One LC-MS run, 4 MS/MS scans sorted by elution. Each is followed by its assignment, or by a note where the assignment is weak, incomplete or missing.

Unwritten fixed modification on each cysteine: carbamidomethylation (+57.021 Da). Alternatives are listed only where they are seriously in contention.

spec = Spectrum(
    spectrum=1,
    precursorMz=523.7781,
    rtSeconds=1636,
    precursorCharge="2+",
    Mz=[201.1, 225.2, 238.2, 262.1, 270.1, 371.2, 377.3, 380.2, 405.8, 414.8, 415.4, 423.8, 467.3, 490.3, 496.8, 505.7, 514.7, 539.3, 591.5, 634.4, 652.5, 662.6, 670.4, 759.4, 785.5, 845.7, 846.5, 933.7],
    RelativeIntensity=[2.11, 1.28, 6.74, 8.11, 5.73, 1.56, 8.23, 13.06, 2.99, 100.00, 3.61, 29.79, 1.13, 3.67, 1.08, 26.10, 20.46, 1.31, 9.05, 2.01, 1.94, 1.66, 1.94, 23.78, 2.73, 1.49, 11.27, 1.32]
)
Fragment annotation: no assignments
Sequence: no peptide assigned

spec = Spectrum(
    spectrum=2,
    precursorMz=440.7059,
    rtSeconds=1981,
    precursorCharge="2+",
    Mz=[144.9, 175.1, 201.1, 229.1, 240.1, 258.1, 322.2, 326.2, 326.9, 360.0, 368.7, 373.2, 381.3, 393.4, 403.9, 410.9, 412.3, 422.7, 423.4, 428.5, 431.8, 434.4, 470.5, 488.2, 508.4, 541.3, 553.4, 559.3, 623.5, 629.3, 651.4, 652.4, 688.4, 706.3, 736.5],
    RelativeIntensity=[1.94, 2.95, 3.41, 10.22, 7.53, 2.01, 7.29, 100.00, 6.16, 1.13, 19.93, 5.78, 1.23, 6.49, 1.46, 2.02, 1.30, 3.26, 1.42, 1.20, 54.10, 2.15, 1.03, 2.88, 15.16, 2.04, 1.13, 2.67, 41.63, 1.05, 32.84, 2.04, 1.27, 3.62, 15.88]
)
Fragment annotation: y_1 +R 175.1 | y_2 +F 322.2 | y_3 +A 393.4 | y_4 +D 508.4 | y_5 +D 623.5 | y_6 +L 736.5 | y_6 2+ 368.7 | b_3 +GSL 258.1 | b_4 +D 373.2 | b_5 +D 488.2 | b_6 +A 559.3 | b_7 +F 706.3 | b_3-H2O 240.1 | b_6-H2O 541.3 | precursor-H2O 2+ 431.8
Sequence: GSLDDAFR
Probability correct: 0.90
PTMs: none; Formula: C37H57N11O14

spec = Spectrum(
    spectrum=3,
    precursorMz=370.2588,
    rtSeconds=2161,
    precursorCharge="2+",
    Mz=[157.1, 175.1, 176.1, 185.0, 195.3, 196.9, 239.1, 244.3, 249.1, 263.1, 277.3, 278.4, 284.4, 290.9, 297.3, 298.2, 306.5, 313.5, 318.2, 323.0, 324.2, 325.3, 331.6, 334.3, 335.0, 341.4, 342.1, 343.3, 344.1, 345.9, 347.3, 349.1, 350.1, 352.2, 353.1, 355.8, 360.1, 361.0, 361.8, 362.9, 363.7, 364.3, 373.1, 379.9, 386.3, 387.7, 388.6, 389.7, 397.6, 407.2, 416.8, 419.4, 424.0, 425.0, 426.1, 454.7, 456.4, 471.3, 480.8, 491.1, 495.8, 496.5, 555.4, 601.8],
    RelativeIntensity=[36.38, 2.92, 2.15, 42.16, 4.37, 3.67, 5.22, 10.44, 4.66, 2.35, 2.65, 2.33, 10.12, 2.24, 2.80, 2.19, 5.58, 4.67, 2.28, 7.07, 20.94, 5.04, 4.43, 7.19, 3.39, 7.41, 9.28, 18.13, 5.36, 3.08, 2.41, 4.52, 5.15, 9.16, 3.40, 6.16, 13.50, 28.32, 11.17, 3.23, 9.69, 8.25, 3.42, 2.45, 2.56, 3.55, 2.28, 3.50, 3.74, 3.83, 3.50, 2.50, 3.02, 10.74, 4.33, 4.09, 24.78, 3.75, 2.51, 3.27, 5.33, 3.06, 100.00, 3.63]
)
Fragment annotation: y_2 +PK 244.3 | y_3 +V 343.3 | y_4 +L 456.4 | y_5 +V 555.4 | b_2 +AL 185.0 | b_3 +V 284.4 | b_5 +LV 496.5 | a_2 157.1
Sequence: ALVLVPK
Probability correct: 0.60

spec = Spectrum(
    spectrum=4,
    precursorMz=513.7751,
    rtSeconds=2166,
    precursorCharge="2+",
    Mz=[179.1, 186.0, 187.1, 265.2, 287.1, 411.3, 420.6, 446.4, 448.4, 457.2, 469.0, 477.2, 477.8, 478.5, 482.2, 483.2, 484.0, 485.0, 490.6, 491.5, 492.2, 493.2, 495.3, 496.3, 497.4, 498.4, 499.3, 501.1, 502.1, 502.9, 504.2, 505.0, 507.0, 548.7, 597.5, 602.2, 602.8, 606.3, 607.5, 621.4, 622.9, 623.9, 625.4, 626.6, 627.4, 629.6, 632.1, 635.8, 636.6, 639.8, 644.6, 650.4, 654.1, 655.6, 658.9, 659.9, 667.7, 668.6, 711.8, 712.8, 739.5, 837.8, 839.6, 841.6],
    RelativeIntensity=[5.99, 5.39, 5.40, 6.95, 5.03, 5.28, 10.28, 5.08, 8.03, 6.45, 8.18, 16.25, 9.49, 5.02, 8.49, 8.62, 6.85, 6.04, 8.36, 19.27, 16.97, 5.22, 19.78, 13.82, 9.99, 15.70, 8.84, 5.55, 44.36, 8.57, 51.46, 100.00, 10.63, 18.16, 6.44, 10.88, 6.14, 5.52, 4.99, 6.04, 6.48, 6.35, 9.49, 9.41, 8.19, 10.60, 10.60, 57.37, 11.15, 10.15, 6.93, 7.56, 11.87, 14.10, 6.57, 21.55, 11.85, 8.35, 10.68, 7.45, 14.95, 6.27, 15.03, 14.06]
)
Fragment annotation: y_4 492.2 | y_5 +Y 655.6 | y_7 +SV 841.6 | b_2 +GQ 186.0 | b_6 606.3 | precursor-H2O 2+ 505.0 | y_4 13C 493.2
Sequence: GQSVYAFVR
Probability correct: 0.50

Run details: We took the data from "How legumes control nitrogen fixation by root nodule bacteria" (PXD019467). The sample material stems from Rhizobium johnstonii 3841. Conditions of this sample: strain: 3841; material: bacterial cells (nodule bacteroids mixed with free-living cells); mix: unlabelled pea nodule bacteroids vs 15N-labelled free-living cells (AMS with succinate). The protein sample was treated with trypsin for digestion. The spectra come from LTQ Orbitrap, and fragmentation was by CID. MS2 resolution: low (0.5 m/z tolerance).